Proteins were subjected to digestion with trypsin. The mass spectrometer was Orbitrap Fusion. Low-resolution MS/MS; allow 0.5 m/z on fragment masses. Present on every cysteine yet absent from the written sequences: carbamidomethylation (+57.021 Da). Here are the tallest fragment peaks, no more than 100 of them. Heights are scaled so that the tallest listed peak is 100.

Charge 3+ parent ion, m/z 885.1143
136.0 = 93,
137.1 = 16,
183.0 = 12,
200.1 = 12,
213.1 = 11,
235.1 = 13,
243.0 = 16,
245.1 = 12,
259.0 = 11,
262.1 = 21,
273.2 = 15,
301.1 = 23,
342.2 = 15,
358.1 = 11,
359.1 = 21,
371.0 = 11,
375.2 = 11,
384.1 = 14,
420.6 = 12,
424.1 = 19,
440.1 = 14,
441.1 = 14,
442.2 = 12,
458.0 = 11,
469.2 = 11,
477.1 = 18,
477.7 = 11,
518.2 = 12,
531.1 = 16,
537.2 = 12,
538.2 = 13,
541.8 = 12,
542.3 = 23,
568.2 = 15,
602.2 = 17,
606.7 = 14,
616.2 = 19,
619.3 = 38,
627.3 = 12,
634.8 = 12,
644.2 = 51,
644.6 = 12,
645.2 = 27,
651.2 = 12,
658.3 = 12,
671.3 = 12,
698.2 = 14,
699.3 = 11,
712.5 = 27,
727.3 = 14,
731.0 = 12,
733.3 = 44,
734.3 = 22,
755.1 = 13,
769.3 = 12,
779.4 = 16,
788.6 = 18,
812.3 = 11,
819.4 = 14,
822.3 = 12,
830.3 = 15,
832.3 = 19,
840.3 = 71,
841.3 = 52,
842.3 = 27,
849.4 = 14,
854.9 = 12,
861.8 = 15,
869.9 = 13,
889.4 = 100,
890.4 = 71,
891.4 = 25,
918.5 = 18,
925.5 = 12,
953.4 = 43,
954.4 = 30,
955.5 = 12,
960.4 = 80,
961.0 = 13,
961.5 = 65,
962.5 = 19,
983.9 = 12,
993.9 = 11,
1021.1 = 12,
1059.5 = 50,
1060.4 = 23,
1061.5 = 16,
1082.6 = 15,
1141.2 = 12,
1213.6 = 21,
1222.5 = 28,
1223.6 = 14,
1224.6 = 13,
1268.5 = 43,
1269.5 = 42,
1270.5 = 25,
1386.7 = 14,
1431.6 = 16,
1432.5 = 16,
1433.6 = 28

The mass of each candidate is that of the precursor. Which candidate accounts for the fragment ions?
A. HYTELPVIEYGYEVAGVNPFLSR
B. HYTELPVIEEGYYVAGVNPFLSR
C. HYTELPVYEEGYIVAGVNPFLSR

B, which is HYTELPVIEEGYYVAGVNPFLSR. Matches among the b and y ions: 19 for A, 24 for B and 15 for C.

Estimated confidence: 99%
Ions assigned:
* 136.0 = imm. Y
* 262.1 = y2+
* 301.1 = b2+
* 358.1 = y3-NH3+
* 375.2 = y3+
* 384.1 = b3-H2O+
* 420.6 = b7++
* 477.1 = b8++
* 531.1 = b4+
* 541.8 = b9++
* 602.2 = y5-NH3+
* 616.2 = a5+
* 619.3 = y5+
* 634.8 = b11++
* 644.2 = b5+
* 733.3 = y6+
* 734.3 = y6+ iso1
* 812.3 = a7+
* 822.3 = b7-H2O+
* 832.3 = y7+
* 840.3 = b7+
* 889.4 = y8+
* 890.4 = y8+ iso1
* 953.4 = b8+
* 954.4 = b8+ iso1
* 960.4 = y9+
* 961.0 = b17++
* 1059.5 = y10+
* 1060.4 = y10+ iso1
* 1222.5 = y11+
* 1223.6 = y11+ iso1
* 1268.5 = b11+
* 1269.5 = b11+ iso1
* 1431.6 = b12+
* 1432.5 = b12+ iso1